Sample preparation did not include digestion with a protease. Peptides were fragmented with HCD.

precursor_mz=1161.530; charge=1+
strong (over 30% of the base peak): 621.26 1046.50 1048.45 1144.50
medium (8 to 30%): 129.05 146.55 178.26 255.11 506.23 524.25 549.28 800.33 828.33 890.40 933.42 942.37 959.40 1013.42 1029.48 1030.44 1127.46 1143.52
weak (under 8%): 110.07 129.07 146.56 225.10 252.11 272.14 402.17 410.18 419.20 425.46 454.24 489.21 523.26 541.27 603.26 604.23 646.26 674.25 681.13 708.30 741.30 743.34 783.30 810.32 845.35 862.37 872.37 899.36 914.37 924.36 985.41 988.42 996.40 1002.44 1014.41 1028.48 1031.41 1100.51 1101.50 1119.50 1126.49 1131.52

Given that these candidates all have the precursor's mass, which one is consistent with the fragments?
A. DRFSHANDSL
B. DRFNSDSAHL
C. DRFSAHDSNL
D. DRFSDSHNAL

DRFSDSHNAL, candidate D.

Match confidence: almost certain, 99%
Fragment ions: 621.26 = b5; 1046.50 = y9; 1144.50 = prec-NH3; 1143.52 = prec-H2O; 942.37 = b8-NH3; 506.23 = b4; 1030.44 = b9; 1013.42 = b9-NH3; 1029.48 = y9-NH3; 828.33 = b7-NH3; 890.40 = y8; 524.25 = y5-NH3; 959.40 = b8; 110.07 = immonium H; 523.26 = y5-H2O; 272.14 = b2; 454.24 = y4; 1002.44 = a9; 541.27 = y5; 845.35 = b7; 1028.48 = y9-H2O; 252.11 = int(HN); 603.26 = b5-H2O; 708.30 = b6; 410.18 = int(SHNA); 225.10 = int(SH); 604.23 = b5-NH3; 419.20 = b3; 743.34 = y7